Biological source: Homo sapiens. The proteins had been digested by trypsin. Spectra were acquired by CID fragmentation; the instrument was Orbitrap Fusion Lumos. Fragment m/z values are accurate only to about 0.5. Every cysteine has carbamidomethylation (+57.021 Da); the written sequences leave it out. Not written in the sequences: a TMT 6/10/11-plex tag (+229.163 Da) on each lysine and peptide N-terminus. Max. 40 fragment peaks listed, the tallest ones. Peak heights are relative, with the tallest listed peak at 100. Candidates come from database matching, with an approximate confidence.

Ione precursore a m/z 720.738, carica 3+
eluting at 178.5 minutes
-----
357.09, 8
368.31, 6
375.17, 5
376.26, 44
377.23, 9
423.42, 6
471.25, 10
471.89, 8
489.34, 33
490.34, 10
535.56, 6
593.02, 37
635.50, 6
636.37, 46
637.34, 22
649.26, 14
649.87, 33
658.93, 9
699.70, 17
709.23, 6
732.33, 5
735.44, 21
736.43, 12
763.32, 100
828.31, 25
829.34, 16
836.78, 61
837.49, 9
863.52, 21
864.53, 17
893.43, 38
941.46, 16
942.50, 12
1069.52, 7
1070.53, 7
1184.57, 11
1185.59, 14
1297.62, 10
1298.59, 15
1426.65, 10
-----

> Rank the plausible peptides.
PSGEEVLQDIQVM[+15.9949]LK - secure, 99%

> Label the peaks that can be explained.
y4²⁺ (368.31), y1 (376.26), y1+i (377.23), b3 or b7²⁺ (471.25), y2 (489.34), y2+i (490.34), b8²⁺ (535.56), b9²⁺ (593.02), y3 (636.37), y3+i (637.34), b10²⁺ (649.26), y4 (735.44), y4+i (736.43), b12²⁺ (763.32), b6 (828.31), b6+i (829.34), b13²⁺ (836.78), y5 (863.52), b14²⁺ (893.43), b7 (941.46), b7+i (942.50), b8 (1069.52), b9 (1184.57), b10 (1297.62)

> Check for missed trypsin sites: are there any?
No missed sites.

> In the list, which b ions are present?
b6, b7, b8, b9, b10, b12, b13 and b14.

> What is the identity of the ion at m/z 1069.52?
The peak at m/z 1069.52 belongs to b8, i.e. the first 8 residues (PSGEEVLQ), charge 1+.

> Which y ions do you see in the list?
y1, y2, y3, y4 and y5.